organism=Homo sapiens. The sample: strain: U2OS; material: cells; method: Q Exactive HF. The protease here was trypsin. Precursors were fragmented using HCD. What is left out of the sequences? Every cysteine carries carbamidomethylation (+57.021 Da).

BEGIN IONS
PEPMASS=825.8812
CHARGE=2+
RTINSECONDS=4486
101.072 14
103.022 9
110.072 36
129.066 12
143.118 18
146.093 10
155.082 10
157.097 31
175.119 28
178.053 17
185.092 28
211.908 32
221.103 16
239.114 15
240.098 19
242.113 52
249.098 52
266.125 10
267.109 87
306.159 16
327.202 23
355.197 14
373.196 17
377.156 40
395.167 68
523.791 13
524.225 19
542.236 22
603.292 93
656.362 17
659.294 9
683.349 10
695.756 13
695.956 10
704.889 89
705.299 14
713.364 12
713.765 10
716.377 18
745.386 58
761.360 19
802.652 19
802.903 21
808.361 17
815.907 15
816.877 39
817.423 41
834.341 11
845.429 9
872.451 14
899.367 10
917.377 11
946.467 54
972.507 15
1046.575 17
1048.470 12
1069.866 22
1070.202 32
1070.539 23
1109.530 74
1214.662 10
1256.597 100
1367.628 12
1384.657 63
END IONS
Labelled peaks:
- 175.119: y(1)
- 306.159: y(2)
- 603.292: y(5)
- 716.377: y(6)
- 817.423: y(7)
- 946.467: y(8)
- 1109.530: y(9)
- 1256.597: y(10)
- 1384.657: y(11)
- 761.360: y(12)^2
- 267.109: b(2)
- 395.167: b(3)
- 542.236: b(4)
- 705.299: b(5)
- 834.341: b(6)
- 1048.470: b(8)
- 1367.628: y(11)-NH3
- 249.098: b(2)-H2O
- 377.156: b(3)-H2O
- 524.225: b(4)-H2O
- 917.377: b(7)-H2O
- 239.114: a(2)
- 816.877: precursor-H2O^2
- 266.125: HQ internal
- 101.072: imm. Q
- 110.072: imm. H
Leading candidate: EHQFYETLPAEMR 0.99
Modified residues: none
Theoretical neutral mass: 1649.7508 Da
Precursor mass error: -1.8 ppm
Cleavages seen: 10 of 12
Protein: Inositol hexakisphosphate kinase 2 (IP6K2, Q9UHH9)
Organism: Homo sapiens
Measured neutral mass: 1649.748 Da